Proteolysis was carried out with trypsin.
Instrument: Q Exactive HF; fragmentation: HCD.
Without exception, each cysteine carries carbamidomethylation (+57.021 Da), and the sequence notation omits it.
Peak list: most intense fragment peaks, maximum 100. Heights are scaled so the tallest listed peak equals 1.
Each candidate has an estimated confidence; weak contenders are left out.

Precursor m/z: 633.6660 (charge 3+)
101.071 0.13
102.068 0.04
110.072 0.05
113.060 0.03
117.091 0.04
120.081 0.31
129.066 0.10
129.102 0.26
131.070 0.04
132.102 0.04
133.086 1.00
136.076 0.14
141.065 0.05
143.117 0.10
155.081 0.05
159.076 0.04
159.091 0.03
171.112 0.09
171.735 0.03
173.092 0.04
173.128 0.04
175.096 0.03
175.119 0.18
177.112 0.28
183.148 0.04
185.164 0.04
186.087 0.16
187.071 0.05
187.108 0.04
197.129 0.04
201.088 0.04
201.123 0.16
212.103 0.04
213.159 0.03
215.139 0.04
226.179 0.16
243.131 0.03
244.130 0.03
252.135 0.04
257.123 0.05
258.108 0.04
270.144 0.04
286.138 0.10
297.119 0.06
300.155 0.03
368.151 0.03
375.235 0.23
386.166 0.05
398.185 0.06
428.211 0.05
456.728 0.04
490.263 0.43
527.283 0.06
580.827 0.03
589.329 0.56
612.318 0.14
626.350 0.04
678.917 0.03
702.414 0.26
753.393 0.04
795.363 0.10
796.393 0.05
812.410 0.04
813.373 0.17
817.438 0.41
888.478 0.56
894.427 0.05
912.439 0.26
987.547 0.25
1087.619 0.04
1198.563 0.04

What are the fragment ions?
888.478 y8 | 589.329 y5 | 490.263 y4 | 817.438 y7 | 912.439 b11 | 702.414 y6 | 987.547 y9 | 375.235 y3 | 175.119 y1 | 813.373 b10 | 186.087 b3 | 201.123 internal VT | 101.071 a2 | 795.363 b10-H2O | 143.117 internal AV-CO | 286.138 internal VAD | 129.066 b2 | 171.112 internal AV | 527.283 internal PTASAV | 894.427 b11-H2O | 187.071 internal AD | 257.123 b4 | 428.211 internal PTASA | 155.081 internal TA-H2O | 141.065 internal AS-H2O | 386.166 b5 | 258.108 internal GAE | 185.164 internal LV-CO | 173.092 internal TA | 270.144 internal PTA | 201.088 internal AE | 173.128 internal VT-CO | 252.135 internal PTA-H2O | 159.076 internal AS | 213.159 internal LV | 300.155 internal ADL

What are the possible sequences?
GAGAEPTASAVVADLVDVTR (99%)

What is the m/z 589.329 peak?
The peak at m/z 589.329 is assigned to y5, which represents the last 5 residues (VDVTR), charge 1+.